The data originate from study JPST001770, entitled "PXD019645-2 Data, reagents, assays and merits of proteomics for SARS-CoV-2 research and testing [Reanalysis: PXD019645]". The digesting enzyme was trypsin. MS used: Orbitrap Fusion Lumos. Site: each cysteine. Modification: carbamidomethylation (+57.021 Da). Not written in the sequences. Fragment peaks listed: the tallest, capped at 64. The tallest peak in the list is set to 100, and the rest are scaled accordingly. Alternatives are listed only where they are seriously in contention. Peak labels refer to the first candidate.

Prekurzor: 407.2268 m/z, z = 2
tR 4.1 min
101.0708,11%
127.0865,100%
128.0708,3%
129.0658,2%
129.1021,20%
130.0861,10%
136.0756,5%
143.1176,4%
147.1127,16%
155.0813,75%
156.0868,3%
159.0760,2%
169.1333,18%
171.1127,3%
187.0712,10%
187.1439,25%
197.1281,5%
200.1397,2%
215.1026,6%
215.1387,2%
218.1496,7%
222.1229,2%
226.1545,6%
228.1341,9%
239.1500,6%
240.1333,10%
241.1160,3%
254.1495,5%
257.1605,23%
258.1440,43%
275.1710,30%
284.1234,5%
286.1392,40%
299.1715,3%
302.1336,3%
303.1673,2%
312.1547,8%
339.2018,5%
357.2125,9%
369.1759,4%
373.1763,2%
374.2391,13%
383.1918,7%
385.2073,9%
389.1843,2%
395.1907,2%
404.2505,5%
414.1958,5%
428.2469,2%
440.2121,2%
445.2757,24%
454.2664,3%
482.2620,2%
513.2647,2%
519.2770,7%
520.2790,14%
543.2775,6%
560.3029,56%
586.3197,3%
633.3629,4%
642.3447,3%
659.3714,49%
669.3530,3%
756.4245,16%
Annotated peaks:
- y1, 147.1127
- y2, 275.1710
- y3, 374.2391
- y4, 445.2757
- y5, 560.3029
- y6, 659.3714
- y7, 756.4245
- b2, 155.0813
- b3, 254.1495
- b4, 369.1759
- b5, 440.2121
- y1-H2O, 129.1021
- y1-NH3, 130.0861
- y2-H2O, 257.1605
- y2-NH3, 258.1440
- y3-NH3, 357.2125
- y4-NH3, 428.2469
- y5-NH3, 543.2775
- y6-NH3, 642.3447
- a2, 127.0865
- a3, 226.1545
- int(AV-CO), 143.1176
- int(DA-CO), 159.0760
- int(PV-CO), 169.1333
- int(AV), 171.1127
- int(DA), 187.0712
- int(PV), 197.1281
- int(VQ-CO), 200.1397
- int(VD), 215.1026
- int(VQ), 228.1341
- int(VDA), 286.1392
- int(AVQ), 299.1715
- int(PVD), 312.1547
- int(PVDA), 383.1918
- int(VDAV), 385.2073
- int(DAVQ), 414.1958
- int(PVDAV), 482.2620
- imm Q, 101.0708
- b2 isotope, 156.0868
Putative peptide: GPVDAVQK
Reliability: very high
Other possibilities: nothing close
PTMs: none; Molecular formula: C35H60N10O12; Calculated monoisotopic mass: 812.4392 Da; Mass error: -0.2 ppm; Matched intensity: 84%; Bond coverage: 7 of 7; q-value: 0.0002; Measured neutral mass: 812.439 Da